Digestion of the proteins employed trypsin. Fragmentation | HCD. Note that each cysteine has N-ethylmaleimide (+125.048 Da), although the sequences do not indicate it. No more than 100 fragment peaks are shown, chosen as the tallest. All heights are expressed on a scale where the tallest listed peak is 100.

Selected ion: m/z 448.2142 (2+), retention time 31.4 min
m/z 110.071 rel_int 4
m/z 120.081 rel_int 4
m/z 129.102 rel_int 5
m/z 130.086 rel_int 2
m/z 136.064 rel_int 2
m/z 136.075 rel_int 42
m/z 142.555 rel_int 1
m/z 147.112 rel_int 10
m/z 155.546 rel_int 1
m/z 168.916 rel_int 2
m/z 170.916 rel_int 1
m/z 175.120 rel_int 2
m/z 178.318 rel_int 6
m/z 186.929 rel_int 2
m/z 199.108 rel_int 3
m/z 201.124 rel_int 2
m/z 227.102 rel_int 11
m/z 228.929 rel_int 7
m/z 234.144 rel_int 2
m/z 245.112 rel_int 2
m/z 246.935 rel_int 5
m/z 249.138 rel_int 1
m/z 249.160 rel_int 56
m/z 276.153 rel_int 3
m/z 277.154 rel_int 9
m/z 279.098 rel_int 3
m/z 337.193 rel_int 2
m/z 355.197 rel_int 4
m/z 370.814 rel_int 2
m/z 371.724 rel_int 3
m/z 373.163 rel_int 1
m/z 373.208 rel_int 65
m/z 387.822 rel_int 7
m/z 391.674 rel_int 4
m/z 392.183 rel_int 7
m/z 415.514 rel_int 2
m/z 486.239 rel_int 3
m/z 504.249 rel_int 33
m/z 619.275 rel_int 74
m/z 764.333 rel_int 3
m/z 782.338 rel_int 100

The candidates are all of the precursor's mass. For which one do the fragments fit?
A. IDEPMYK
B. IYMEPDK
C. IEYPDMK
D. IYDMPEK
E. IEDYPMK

Candidate D.

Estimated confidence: 99%
What each peak is:
- 147.112: y1+
- 276.153: y2+
- 373.208: y3+
- 504.249: y4+
- 619.275: y5+
- 782.338: y6+
- 391.674: y6++
- 277.154: b2+
- 392.183: b3+
- 129.102: y1-H2O+
- 130.086: y1-NH3+
- 355.197: y3-H2O+
- 486.239: y4-H2O+
- 764.333: y6-H2O+
- 249.160: a2+
- 199.108: int. PE-CO
- 227.102: int. PE
- 279.098: int. YD
- 136.075: imm(Y)